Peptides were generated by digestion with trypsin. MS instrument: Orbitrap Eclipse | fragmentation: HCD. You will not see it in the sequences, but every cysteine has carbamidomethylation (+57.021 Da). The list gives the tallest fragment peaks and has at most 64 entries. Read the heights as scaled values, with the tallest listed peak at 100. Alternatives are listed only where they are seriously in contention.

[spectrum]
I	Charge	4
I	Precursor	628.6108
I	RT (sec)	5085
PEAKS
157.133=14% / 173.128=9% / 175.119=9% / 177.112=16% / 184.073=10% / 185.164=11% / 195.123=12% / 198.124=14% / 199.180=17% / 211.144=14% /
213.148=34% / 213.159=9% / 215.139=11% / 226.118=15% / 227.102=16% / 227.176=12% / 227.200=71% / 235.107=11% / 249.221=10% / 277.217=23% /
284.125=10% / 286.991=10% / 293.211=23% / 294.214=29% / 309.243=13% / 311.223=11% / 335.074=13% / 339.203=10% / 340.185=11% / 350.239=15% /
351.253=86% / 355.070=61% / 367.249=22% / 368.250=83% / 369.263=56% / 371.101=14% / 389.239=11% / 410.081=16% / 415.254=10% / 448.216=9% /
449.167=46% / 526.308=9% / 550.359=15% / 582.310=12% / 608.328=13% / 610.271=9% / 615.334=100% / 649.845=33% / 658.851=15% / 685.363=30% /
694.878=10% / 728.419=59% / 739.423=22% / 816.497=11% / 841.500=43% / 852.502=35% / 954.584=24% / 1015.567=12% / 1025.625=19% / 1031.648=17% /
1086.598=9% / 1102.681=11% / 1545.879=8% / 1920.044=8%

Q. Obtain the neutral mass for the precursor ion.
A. 2510.414 Da [(m/z − 1.00728) × 4].

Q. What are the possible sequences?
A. AGQRIVNLYAETAVALLLPELEK (0.99)

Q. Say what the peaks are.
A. 615.334 (y(5)), 728.419 (y(6)), 369.263 (internal RIV), 841.500 (y(7)), 852.502 (b(8)), 649.845 (b(12)-H2O 2+), 685.363 (b(13)-H2O 2+), 954.584 (y(8)), 739.423 (b(7)), 1025.625 (y(9)), 658.851 (b(12) 2+), 608.328 (b(11) 2+), 1015.567 (b(9)), 195.123 (y(3) 2+), 340.185 (internal LPE), 389.239 (y(3)), 1086.598 (b(10)), 526.308 (b(5))

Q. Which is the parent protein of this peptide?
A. Lethal (3) 80Fj, isoform A (l(3)80Fj, Q7PLL6), residues 1758 to 1780.

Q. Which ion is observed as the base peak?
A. m/z 615.334 represents y(5), namely the last 5 residues (PELEK), charge 1+.

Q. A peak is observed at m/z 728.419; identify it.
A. You are looking at y(6) at m/z 728.419, which corresponds to the last 6 residues (LPELEK), charge 1+.